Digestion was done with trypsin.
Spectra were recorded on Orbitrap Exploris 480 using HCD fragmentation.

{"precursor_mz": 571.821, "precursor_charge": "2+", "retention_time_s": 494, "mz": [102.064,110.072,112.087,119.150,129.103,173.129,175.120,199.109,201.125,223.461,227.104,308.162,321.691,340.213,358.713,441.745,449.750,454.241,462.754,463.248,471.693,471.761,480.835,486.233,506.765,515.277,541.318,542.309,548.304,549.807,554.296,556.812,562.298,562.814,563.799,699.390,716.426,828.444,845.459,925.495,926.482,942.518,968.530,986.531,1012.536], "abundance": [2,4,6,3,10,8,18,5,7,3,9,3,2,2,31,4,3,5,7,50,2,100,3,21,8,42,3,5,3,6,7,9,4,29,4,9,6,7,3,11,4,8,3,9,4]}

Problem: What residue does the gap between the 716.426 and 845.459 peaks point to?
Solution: gap=129.033; residue=glutamate (E); residue mass=129.043

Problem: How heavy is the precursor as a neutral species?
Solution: The neutral mass is 1141.627 Da, from (m/z − 1.00728) × 2.

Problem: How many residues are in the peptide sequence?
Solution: Peptide length = 10 residues.

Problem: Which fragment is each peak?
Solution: 112.087 -> Imm-R-NH3, 173.129 -> a_2, 175.120 -> y_1, 199.109 -> PE-CO internal, 201.125 -> b_2, 227.104 -> PE internal, 321.691 -> y_5-NH3^2, 358.713 -> y_6^2, 462.754 -> y_8-H2O^2, 463.248 -> y_8-NH3^2, 471.761 -> y_8^2, 506.765 -> y_9-NH3^2, 515.277 -> y_9^2, 541.318 -> y_4-NH3, 562.814 -> precursor-H2O^2, 699.390 -> y_6-NH3, 716.426 -> y_6, 828.444 -> y_7-NH3, 845.459 -> y_7, 925.495 -> y_8-NH3, 942.518 -> y_8, 968.530 -> b_9, 1012.536 -> y_9-NH3

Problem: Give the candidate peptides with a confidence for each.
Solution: LSPEGTINRR (very strong)

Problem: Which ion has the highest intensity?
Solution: Assignment for m/z 471.761: y_8^2, i.e. the last 8 residues (PEGTINRR), charge 2+.

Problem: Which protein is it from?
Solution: DegT/DnrJ/EryC1/StrS aminotransferase family (DEACI_2050, A0A8S0W5I8), residues 155 to 164.